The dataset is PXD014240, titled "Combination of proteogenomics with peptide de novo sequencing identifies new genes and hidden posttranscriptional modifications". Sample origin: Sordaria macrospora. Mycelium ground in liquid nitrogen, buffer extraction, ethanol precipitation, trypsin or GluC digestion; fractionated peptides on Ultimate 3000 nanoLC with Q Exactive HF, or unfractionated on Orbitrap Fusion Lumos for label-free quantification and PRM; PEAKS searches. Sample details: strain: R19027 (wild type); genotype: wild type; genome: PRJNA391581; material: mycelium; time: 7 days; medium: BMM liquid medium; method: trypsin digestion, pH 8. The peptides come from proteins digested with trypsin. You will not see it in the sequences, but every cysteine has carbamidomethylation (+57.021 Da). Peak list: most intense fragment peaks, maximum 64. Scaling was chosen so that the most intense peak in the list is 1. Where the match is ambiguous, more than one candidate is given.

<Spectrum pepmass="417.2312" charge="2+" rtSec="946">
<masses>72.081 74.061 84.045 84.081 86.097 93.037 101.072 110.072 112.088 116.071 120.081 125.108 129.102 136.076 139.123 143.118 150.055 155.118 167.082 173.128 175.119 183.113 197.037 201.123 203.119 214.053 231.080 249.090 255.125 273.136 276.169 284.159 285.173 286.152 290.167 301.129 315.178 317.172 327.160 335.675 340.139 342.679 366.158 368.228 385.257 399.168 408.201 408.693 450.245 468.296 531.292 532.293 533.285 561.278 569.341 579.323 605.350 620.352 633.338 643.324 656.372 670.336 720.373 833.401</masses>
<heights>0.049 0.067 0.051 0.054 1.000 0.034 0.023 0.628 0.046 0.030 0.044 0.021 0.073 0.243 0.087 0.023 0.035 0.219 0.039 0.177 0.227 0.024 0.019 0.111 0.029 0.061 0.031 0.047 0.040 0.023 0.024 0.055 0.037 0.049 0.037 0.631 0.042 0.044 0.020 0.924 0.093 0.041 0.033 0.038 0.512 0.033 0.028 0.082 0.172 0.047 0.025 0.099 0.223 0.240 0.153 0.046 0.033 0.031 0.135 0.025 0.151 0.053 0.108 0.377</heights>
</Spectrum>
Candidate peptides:
  LSTM[Oxidation]PLR (prob. 0.99)
Modifications: oxidation on M4
Calculated monoisotopic mass: 832.4477 Da
Precursor mass error: +0.2 ppm
Intensity explained: 37%
Protein: Diphosphomevalonate decarboxylase (SMACR_03607, A0A8S8ZZ78)
Position in protein: 103-109
Species: Sordaria macrospora
Neutral mass: 832.448 Da
Order taken from the database: P5-L6
Peak identities:
86.097 Imm-L/I
385.257 y3
175.119 y1
173.128 a2
569.341 y5-64
656.372 y6-64
633.338 y5
201.123 b2
720.373 y6
532.293 y4
74.061 Imm-T
284.159 b3-18
468.296 y4-64
112.088 Imm-R-17
317.172 y5^2
368.228 y3-17
285.173 y5-64^2
183.113 b2-18